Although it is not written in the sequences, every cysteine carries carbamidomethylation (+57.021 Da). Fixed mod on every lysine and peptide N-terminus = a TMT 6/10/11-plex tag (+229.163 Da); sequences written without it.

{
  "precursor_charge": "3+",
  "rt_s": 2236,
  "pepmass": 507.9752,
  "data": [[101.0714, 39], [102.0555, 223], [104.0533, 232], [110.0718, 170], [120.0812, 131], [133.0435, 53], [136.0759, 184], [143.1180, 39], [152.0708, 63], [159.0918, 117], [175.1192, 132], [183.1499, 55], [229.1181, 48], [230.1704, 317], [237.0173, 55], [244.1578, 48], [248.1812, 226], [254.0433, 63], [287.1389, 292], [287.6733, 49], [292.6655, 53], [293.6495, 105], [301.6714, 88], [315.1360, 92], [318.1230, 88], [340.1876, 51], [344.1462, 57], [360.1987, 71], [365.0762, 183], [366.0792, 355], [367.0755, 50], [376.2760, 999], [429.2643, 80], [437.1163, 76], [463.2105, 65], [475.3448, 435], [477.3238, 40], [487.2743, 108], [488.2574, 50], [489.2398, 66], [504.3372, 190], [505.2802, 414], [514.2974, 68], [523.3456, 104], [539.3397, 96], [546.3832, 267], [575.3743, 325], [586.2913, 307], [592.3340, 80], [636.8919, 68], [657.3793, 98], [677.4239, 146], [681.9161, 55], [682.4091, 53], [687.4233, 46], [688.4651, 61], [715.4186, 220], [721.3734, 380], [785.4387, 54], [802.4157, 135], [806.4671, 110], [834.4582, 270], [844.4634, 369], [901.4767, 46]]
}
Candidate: AQYELIAQK, probability 0.99
Formula: C64[13C]8H118N14[15N]2O19
Mass error: +4.6 ppm
Cleavages seen: 7 of 8
Precursor neutral mass: 1520.904 Da
Residues the ladder does not order: A1-Q2
Assignments:
- 101.0714: Q immonium
- 102.0555: E immonium
- 136.0759: Y immonium
- 230.1704: tag ion
- 244.1578: y2-NH3++
- 376.2760: y1
- 429.2643: b2
- 504.3372: y2
- 575.3743: y3
- 592.3340: b3
- 688.4651: y4
- 721.3734: b4
- 834.4582: b5
Further peaks fit a co-eluting peptide: SSTPIEMAVK (3+, m/z 507.63): y2 475.3448, b3 505.2802, y3 546.3832, y4 677.4239, b5 715.4186, y5 806.4671, b6 844.4634

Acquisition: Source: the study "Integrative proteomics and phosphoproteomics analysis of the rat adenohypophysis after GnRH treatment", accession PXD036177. Source species: Rattus norvegicus. Recorded for this sample: material: adenohypophysis; multiplexed conditions: negative control and GnRH (gonadorelin) treated. The proteins had been digested by trypsin. Note that the data were acquired on Q Exactive HF with HCD fragmentation.